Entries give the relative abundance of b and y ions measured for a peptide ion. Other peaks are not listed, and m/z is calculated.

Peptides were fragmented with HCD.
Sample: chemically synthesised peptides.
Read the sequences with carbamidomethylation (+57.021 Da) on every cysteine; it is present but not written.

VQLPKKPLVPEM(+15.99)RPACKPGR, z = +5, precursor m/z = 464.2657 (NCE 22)
(165.100,10) [y3++]
(228.134,71) [b2]
(329.193,33) [y3]
(341.218,29) [b3]
(347.734,10) [b6++]
(363.520,41) [y9+++]
(438.885,100) [y11+++]
(471.908,15) [y12+++]
(541.953,42) [y14+++]
(615.384,12) [b11++]
(621.011,20) [b16+++]
(657.824,62) [y11++]
(659.701,10) [y17+++]
(694.461,12) [b6]

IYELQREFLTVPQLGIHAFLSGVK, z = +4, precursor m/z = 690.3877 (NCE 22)
(277.155,15) [b2]
(406.197,4) [b3]
(456.266,12) [y13+++]
(466.745,4) [b7++]
(489.289,2) [y14+++]
(519.281,1) [b4]
(540.280,7) [b8++]
(560.666,1) [y16+++]
(571.340,2) [y11++]
(596.822,9) [b9++]
(635.369,1) [y12++]
(647.340,12) [b5]
(647.346,12) [b10++]
(683.896,100) [y13++]
(696.880,7) [b11++]
(704.737,4) [y19+++]
(733.430,7) [y14++]
(747.423,7) [y20+++]
(783.954,23) [y15++]
(785.118,10) [y21+++]
(828.132,44) [y22+++]
(840.496,9) [y16++]
(858.483,2) [y8]
(882.487,17) [y23+++]
(914.030,2) [y17++]
(932.484,2) [b7]
(1028.589,1) [y10]
(1079.552,3) [b8]
(1192.636,1) [b9]
(1392.752,1) [b11]

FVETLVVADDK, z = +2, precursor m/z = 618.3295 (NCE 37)
(147.113,26) [y1]
(247.144,77) [b2]
(262.140,83) [y2]
(376.187,11) [b3]
(377.167,48) [y3]
(448.204,100) [y4]
(477.234,6) [b4]
(547.272,97) [y5]
(590.318,2) [b5]
(646.341,55) [y6]
(689.387,1) [b6]
(759.425,25) [y7]
(860.472,30) [y8]
(989.515,48) [y9]
(1088.583,5) [y10]

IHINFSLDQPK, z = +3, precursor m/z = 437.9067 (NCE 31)
(147.113,13) [y1]
(244.166,100) [y2]
(251.150,36) [b2]
(300.671,3) [y5++]
(313.176,2) [b5++]
(356.692,4) [b6++]
(364.234,17) [b3]
(372.224,10) [y3]
(478.277,27) [b4]
(487.251,61) [y4]
(600.335,71) [y5]
(625.346,36) [b5]
(687.367,28) [y6]
(712.378,14) [b6]

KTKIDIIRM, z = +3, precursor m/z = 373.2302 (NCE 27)
(150.058,9) [y1]
(230.150,35) [b2]
(266.667,5) [y4++]
(293.682,8) [b5++]
(306.159,21) [y2]
(350.224,4) [b6++]
(358.245,5) [b3]
(419.243,100) [y3]
(444.770,17) [y7++]
(495.294,69) [y8++]
(532.328,71) [y4]
(586.356,6) [b5]
(647.354,76) [y5]
(760.439,77) [y6]

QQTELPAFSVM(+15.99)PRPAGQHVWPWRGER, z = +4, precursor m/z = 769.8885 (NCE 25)
(175.119,2) [y1]
(257.124,5) [b2]
(358.172,1) [b3]
(487.215,1) [b4]
(600.299,2) [b5]
(692.355,1) [y17+++]
(697.352,1) [b6]
(704.355,1) [y11++]
(721.366,2) [y18+++]
(751.377,2) [b13++]
(770.388,100) [y19+++]
(794.068,3) [y20+++]
(800.416,1) [y6]
(826.418,70) [y21+++]
(864.113,9) [y22+++]
(907.127,5) [y23+++]
(940.810,10) [y24+++]

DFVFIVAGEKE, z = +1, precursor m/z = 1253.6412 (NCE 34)
(263.103,32) [b2]
(276.155,14) [y2]
(362.171,100) [b3]
(405.198,3) [y3]
(462.219,15) [y4]
(509.239,72) [b4]
(533.257,29) [y5]
(622.324,33) [b5]
(632.325,20) [y6]
(721.392,10) [b6]
(745.409,9) [y7]
(792.429,3) [b7]
(849.451,3) [b8]
(892.477,8) [y8]
(991.546,1) [y9]
(1138.614,2) [y10]

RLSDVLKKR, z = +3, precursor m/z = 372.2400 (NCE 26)
(175.119,13) [y1]
(216.158,7) [y3++]
(270.192,1) [b2]
(272.700,19) [y4++]
(303.214,22) [y2]
(322.234,68) [y5++]
(357.224,1) [b3]
(423.264,2) [y7++]
(431.309,61) [y3]
(470.801,6) [b8++]
(472.251,100) [b4]
(479.806,4) [y8++]
(544.393,29) [y4]
(571.320,53) [b5]
(643.461,1) [y5]
(684.404,17) [b6]
(758.488,1) [y6]
(812.499,3) [b7]
(845.520,3) [y7]

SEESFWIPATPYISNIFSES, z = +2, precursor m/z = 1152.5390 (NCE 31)
(217.082,100) [b2]
(322.124,12) [y3]
(346.124,43) [b3]
(433.157,17) [b4]
(469.193,17) [y4]
(580.225,17) [b5]
(582.277,4) [y5]
(766.304,33) [b6]
(879.388,26) [b7]

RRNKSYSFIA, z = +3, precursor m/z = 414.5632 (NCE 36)
(157.108,2) [b2++]
(203.139,9) [y2]
(214.130,2) [b3++]
(278.177,4) [b4++]
(313.210,2) [b2]
(321.693,3) [b5++]
(350.207,2) [y3]
(403.225,13) [b6++]
(408.219,2) [y7++]
(427.252,9) [b3]
(446.741,56) [b7++]
(520.275,100) [b8++]
(555.347,1) [b4]
(576.817,5) [b9++]
(642.379,2) [b5]
(805.443,2) [b6]
(892.475,6) [b7]
(1039.543,2) [b8]

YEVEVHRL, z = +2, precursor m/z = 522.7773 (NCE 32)
(132.102,3) [y1]
(262.669,2) [y4++]
(288.203,10) [y2]
(293.113,68) [b2]
(327.190,3) [y5++]
(376.724,15) [y6++]
(392.182,7) [b3]
(425.262,26) [y3]
(441.246,4) [y7++]
(457.230,2) [b7++]
(521.224,4) [b4]
(524.330,36) [y4]
(653.373,62) [y5]
(752.441,100) [y6]
(881.484,31) [y7]

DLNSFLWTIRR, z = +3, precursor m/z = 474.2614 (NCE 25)
(175.119,2) [y1]
(229.118,8) [b2]
(273.180,1) [y4++]
(343.161,1) [b3]
(366.219,2) [y5++]
(422.761,5) [y6++]
(430.193,1) [b4]
(496.295,6) [y7++]
(539.811,24) [y8++]
(545.352,1) [y4]
(596.833,100) [y9++]
(623.833,1) [b10++]
(653.375,1) [y10++]
(731.431,1) [y5]

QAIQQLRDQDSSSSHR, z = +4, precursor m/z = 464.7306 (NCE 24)
(175.119,11) [y1]
(200.103,12) [b2]
(200.109,12) [y3++]
(243.625,19) [y4++]
(287.141,16) [y5++]
(312.178,12) [y2]
(313.187,10) [b3]
(330.657,33) [y6++]
(388.170,7) [y7++]
(392.178,23) [y10+++]
(399.210,29) [y3]
(429.873,39) [y11+++]
(472.559,76) [y12+++]
(486.242,63) [y4]
(509.713,5) [y9++]
(515.245,100) [y13+++]
(552.940,57) [y14+++]
(561.268,8) [b15+++]
(573.274,48) [y5]
(576.619,12) [y15+++]
(587.763,11) [y10++]
(598.805,10) [b10++]
(642.321,4) [b11++]
(644.305,16) [y11++]
(660.306,18) [y6]
(708.335,33) [y12++]
(772.364,15) [y13++]
(772.869,8) [b14++]
(775.333,4) [y7]